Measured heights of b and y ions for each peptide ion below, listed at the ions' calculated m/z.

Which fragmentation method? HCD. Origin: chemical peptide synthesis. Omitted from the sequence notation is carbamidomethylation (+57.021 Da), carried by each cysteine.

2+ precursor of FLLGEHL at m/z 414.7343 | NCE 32
(132.10 | 90) y1
(261.16 | 220) b2
(269.16 | 999) y2
(398.20 | 100) y3
(455.22 | 669) y4
(568.31 | 969) y5
(681.39 | 220) y6

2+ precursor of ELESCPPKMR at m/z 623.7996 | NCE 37
(175.12 | 330) y1
(243.13 | 170) b2
(306.16 | 60) y2
(314.68 | 170) y5++
(372.18 | 50) b3
(394.70 | 50) y6++
(434.25 | 50) y3
(438.21 | 20) y7++
(531.31 | 220) y4
(559.28 | 110) y9++
(628.36 | 999) y5
(788.39 | 240) y6
(875.42 | 490) y7
(1004.47 | 340) y8

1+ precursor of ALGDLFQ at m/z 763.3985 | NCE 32
(147.08 | 330) y1
(185.13 | 310) b2
(242.15 | 80) b3
(294.14 | 659) y2
(357.18 | 999) b4
(407.23 | 60) y3
(470.26 | 260) b5
(579.28 | 20) y5
(617.33 | 110) b6